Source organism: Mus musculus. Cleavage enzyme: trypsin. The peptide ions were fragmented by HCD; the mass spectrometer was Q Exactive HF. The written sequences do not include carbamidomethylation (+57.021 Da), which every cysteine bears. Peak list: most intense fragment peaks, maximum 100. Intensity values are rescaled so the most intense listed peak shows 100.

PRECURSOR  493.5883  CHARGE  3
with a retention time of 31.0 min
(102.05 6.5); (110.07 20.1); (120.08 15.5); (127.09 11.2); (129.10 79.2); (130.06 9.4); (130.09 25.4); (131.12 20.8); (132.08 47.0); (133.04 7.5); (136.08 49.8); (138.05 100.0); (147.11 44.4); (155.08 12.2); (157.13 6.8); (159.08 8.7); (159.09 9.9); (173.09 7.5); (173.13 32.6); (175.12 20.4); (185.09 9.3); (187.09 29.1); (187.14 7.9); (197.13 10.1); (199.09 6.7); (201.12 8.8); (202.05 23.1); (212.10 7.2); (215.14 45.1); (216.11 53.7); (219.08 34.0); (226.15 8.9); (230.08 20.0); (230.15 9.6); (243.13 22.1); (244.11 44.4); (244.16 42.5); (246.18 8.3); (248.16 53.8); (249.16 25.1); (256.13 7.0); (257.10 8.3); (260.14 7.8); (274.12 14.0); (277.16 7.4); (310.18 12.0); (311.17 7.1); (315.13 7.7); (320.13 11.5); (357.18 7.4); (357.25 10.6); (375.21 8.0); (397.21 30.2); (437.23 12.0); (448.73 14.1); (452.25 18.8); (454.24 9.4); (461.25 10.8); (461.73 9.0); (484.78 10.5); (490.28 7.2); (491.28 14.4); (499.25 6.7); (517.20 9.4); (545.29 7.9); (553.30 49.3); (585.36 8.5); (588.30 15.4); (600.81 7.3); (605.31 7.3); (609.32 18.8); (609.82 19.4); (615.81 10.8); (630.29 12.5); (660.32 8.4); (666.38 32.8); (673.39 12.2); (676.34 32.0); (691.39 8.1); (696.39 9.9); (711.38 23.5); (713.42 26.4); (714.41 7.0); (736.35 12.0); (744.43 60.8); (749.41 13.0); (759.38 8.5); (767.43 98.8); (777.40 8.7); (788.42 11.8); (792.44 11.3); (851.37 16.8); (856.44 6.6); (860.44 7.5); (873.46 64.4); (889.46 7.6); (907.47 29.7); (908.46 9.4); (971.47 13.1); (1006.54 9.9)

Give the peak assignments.
129.10 (y1-H2O) | 130.09 (y1-NH3) | 147.11 (y1) | 159.09 (immonium W) | 173.09 (y3-H2O++) | 216.11 (a2) | 230.15 (y2-H2O) | 244.11 (b2) | 248.16 (y2) | 454.24 (y8++) | 491.28 (y4) | 545.29 (y10-H2O++) | 609.32 (y11-H2O++) | 609.82 (y11-NH3++) | 673.39 (y6-H2O) | 691.39 (y6) | 792.44 (y7) | 889.46 (y8-H2O) | 907.47 (y8) | 1006.54 (y9)

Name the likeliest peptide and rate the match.
GWQTVDTTVKDTK - 99%
Looks chimeric with: ICQEVLPK (2+), giving 244.16 (y2) | 274.12 (b2) | 357.25 (y3) | 585.36 (y5) | 630.29 (b5) | 713.42 (y6)